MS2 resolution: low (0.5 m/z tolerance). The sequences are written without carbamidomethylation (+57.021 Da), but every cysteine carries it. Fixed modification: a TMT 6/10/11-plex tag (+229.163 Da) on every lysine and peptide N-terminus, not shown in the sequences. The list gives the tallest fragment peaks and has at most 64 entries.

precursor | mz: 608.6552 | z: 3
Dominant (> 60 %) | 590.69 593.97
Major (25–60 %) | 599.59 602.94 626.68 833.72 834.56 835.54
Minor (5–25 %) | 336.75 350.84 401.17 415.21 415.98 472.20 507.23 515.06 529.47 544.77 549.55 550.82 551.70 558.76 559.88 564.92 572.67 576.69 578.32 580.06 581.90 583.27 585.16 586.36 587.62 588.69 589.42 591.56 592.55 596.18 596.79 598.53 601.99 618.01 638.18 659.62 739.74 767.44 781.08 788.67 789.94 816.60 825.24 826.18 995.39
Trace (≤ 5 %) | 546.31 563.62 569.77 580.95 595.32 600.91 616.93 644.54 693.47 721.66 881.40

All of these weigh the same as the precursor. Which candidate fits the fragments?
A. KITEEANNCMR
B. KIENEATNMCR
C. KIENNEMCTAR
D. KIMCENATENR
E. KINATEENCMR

C fits best.

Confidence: confident, 99%
Assigned peaks: 507.23 y4; 638.18 y5 +M; 767.44 y6 +E; 881.40 y7 +N; 995.39 y8 +N; 587.62 b1 +K; 415.21 b3 2+ +IE; 529.47 b5 2+ +NN; 593.97 b6 2+ +E; 659.62 b7 2+ +M; 739.74 b8 2+ +C; 789.94 b9 2+ +T; 816.60 b10-H2O 2+; 602.94 precursor-H2O 3+